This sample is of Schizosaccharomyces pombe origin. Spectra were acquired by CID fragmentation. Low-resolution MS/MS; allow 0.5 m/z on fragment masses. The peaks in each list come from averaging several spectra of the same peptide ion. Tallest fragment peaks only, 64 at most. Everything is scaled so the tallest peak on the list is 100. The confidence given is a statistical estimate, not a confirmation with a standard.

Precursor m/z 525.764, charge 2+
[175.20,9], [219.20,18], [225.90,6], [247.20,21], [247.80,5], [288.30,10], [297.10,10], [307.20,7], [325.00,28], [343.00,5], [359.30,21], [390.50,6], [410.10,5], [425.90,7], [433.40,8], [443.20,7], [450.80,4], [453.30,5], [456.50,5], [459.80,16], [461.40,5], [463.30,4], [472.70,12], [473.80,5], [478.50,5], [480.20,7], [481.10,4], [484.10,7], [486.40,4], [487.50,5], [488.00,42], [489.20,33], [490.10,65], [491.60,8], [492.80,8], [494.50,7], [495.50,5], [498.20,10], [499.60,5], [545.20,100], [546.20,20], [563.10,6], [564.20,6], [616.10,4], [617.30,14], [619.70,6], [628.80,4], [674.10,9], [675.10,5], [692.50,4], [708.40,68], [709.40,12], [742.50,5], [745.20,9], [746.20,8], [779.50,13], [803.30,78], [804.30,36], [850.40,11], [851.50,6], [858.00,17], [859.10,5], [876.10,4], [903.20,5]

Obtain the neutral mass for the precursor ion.
It is 1049.513 Da, since (m/z − 1.00728) × 2 gives that value.

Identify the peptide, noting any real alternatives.
EAAAYGEAIR
Posterior probability: 99%
Other contenders: none found

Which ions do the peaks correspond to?
175.20 [y1]; 288.30 [y2]; 325.00 [b4-H2O]; 359.30 [y3]; 545.20 [y5]; 546.20 [y5 13C]; 692.50 [b7]; 708.40 [y6]; 709.40 [y6 13C]; 779.50 [y7]; 850.40 [y8]; 851.50 [y8 13C]

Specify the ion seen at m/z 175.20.
What appears at m/z 175.20 is y1, namely the last residue (R), charge 1+.

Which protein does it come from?
tRNA (guanine-N(7)-)-methyltransferase non-catalytic subunit trm82 (trm82, O74863), residues 57 to 66.

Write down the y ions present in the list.
y1, y2, y3, y5, y6, y7 and y8.

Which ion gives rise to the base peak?
The peak at m/z 545.20 is y5: the last 5 residues (GEAIR), charge 1+.